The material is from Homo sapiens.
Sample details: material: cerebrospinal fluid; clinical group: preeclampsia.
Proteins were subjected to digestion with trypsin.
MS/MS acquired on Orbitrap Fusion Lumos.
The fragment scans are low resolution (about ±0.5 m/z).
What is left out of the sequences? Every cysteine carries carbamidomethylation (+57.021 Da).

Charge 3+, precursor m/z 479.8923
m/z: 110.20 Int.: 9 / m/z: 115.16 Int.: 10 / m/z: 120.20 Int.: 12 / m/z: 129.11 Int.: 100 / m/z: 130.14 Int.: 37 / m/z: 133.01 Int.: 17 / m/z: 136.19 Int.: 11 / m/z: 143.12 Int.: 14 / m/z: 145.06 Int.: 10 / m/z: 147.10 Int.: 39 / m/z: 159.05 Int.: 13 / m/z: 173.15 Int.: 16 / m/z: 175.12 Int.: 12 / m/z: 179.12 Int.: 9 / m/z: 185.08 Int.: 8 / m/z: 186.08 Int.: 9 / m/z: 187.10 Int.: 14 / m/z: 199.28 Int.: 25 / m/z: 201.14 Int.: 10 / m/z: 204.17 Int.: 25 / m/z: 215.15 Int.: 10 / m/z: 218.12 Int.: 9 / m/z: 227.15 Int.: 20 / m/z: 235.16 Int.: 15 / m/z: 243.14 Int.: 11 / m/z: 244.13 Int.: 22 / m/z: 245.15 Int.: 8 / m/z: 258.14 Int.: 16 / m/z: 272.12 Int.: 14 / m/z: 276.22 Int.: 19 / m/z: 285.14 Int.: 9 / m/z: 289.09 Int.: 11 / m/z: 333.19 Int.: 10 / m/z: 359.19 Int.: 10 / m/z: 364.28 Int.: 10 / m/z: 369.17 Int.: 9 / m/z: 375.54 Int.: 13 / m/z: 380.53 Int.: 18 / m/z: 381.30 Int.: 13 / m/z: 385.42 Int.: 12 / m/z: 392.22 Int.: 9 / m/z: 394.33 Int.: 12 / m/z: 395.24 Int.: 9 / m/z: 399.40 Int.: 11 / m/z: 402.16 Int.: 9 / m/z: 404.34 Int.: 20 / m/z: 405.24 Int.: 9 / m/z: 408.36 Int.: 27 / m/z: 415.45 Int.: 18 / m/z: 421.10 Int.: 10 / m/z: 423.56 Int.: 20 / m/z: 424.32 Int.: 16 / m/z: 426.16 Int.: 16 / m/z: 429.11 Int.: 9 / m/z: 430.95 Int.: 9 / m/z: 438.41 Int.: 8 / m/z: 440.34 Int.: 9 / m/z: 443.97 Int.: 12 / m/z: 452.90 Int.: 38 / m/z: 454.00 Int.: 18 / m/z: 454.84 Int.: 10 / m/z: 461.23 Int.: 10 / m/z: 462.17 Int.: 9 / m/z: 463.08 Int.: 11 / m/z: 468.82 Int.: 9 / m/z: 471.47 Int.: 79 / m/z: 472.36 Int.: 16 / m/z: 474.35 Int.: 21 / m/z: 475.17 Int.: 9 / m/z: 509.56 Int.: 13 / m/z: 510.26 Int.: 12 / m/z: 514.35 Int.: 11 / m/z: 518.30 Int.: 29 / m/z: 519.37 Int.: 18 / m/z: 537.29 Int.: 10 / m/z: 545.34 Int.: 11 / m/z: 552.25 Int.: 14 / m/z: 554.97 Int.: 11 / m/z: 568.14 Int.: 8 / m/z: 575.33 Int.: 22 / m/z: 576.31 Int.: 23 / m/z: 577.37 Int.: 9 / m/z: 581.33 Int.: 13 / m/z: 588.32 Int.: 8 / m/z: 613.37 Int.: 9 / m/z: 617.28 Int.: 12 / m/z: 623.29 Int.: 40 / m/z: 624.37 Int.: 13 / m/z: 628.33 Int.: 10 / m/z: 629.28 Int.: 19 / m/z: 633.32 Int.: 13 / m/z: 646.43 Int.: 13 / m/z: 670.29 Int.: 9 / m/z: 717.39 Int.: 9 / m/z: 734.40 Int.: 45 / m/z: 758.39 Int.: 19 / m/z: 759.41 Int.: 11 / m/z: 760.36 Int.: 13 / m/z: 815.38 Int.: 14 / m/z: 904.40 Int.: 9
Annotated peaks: 147.10 -> y1; 204.17 -> y2; 392.22 -> y4; 552.25 -> y5; 623.29 -> y6; 760.36 -> y7; 575.33 -> y10 2+; 289.09 -> b2; 402.16 -> b3; 815.38 -> b6; 408.36 -> b6 2+; 443.97 -> b7 2+; 646.43 -> b11 2+; 129.11 -> y1-H2O; 133.01 -> a1; 110.20 -> immonium H; 120.20 -> immonium F; 624.37 -> y6 isotope
Sequences that fit:
1) CKLEFHACSTGK, secure
Modifications: only the fixed ones | Intensity explained: 25% | Cleavages seen: 8 of 11 | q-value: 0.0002 | Precursor neutral mass: 1436.655 Da | Residues the ladder does not order: C1-K2, E4-F5, S9-T10